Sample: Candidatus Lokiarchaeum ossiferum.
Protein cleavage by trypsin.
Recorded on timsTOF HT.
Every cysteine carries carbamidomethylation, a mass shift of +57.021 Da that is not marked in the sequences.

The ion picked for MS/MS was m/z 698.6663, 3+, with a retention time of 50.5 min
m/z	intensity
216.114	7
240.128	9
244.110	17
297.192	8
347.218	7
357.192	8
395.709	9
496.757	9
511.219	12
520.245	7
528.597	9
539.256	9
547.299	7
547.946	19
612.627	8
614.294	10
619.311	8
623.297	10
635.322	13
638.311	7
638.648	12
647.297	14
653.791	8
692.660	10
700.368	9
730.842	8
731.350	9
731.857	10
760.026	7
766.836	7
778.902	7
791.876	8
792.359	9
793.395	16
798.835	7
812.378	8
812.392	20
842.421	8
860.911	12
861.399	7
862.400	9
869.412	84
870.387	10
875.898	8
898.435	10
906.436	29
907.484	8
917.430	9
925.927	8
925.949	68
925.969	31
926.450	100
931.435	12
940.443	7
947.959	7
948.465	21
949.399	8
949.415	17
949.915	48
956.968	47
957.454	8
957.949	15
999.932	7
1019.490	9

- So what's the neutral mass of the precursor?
  A neutral mass of 2092.977 Da follows from (m/z − 1.00728) × 3.

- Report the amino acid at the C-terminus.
  Residue: tyrosine (Y).

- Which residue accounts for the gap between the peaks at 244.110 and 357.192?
  Subtraction gives 113.082, which matches the residue mass of leucine or isoleucine (L/I) (113.084).

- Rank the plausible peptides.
  #1 GWINYRPDPYIHAPMTY	99%

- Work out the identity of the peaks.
  y_15²⁺ iso1 = 926.450 | y_14²⁺ = 869.412 | y_15²⁺ = 925.949 | b_16²⁺ = 956.968 | b_15²⁺ = 906.436 | b_16-NH3²⁺ = 948.465 | b_2 = 244.110 | y_4 = 511.219 | prec-H2O³⁺ = 692.660 | b_10-NH3²⁺ = 623.297 | b_6²⁺ = 395.709 | y_15-NH3²⁺ = 917.430 | y_13²⁺ = 812.378 | b_3 = 357.192 | y_12²⁺ = 730.842 | a_2 = 216.114 | INYR internal = 547.299 | b_16-H2O²⁺ = 947.959